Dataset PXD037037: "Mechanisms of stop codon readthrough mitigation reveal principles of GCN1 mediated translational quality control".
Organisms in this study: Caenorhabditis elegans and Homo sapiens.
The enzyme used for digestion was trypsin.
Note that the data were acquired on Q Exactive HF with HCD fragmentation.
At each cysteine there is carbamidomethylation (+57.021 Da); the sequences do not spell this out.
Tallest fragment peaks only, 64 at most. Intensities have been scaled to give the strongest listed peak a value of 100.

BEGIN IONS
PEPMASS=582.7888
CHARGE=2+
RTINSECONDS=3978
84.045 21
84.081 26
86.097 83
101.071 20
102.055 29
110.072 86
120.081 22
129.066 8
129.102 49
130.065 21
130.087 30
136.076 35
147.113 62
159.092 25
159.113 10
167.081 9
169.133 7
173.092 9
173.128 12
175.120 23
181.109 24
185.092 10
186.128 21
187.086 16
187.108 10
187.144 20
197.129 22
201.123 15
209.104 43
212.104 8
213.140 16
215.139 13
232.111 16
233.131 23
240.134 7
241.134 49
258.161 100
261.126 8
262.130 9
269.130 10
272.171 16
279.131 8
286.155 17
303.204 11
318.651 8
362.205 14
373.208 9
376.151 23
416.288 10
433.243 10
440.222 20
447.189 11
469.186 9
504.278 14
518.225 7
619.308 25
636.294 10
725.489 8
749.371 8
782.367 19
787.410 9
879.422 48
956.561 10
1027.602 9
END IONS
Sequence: WVPYDAASQK
Chance of being right: 99%
Close rivals: none
Modified residues: none
Molecular formula: C54H77N13O16
Intensity explained: 42%
Cleavages seen: 7 of 9
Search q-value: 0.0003
Source protein: HECT-type E3 ubiquitin transferase (eel-1, U4PBY0)
Residues: 1794-1803
Taxon: Caenorhabditis elegans
Measured neutral mass: 1163.563 Da
Interpreted peaks:
258.161,a2
147.113,y1
129.102,y1-H2O
879.422,y8
136.076,imm. Y
130.087,y1-NH3
84.081,imm. K-NH3
619.308,y6
159.092,imm. W
376.151,internal PYD
84.045,imm. Q-NH3
101.071,imm. Q
440.222,y8^2
782.367,y7
286.155,b2
362.205,y3
504.278,y5
447.189,internal PYDA
433.243,y4
518.225,internal PYDAA
Probable second peptide in the scan: HAACPVLLGVK [z=2] - b2 209.104, y3 303.204, y4 416.288, b6 636.294, y7 725.489, y9 956.561, y10 1027.602